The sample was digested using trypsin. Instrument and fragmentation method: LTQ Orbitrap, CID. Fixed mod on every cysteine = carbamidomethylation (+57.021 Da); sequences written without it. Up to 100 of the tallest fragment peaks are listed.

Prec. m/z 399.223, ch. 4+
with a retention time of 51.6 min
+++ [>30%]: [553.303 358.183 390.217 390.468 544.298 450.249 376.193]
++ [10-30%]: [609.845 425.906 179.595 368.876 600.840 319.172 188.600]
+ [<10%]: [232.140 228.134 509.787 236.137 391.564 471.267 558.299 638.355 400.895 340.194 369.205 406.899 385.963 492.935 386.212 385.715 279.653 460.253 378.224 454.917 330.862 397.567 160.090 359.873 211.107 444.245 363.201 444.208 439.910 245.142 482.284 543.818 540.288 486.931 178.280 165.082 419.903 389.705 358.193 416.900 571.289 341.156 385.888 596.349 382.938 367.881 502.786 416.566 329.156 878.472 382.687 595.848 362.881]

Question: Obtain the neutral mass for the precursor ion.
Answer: M = (m/z − 1.00728) × 4 = 1592.863 Da.

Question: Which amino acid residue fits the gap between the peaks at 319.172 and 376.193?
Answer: The distance between the peaks is 57.021, which fits the residue mass of glycine (G), 57.021.

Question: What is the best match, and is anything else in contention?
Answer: VQTDKPHLVSLGSGR
How sure: firm, 99%

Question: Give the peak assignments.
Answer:
553.303: b10^2+
358.183: y4-18
544.298: b10-18^2+
376.193: y4
609.845: b11^2+
425.906: b12^3+
179.595: y4-18^2+
600.840: b11-18^2+
319.172: y3
188.600: y4^2+
232.140: y2
228.134: b2
509.787: b9^2+
236.137: y5-18^2+
471.267: y5-18
558.299: y6-18
638.355: b12^2+
340.194: b9^3+
369.205: b10^3+
406.899: b11^3+
279.653: y6-18^2+
460.253: b8^2+
454.917: b13^3+
160.090: y3^2+
211.107: b2-17
444.208: b4
245.142: y5^2+
502.786: y10-18^2+

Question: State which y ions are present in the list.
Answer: y2, y3, y4 and y5.

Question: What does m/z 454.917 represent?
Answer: At m/z 454.917: b13^3+, corresponding to the first 13 residues (VQTDKPHLVSLGS), charge 3+.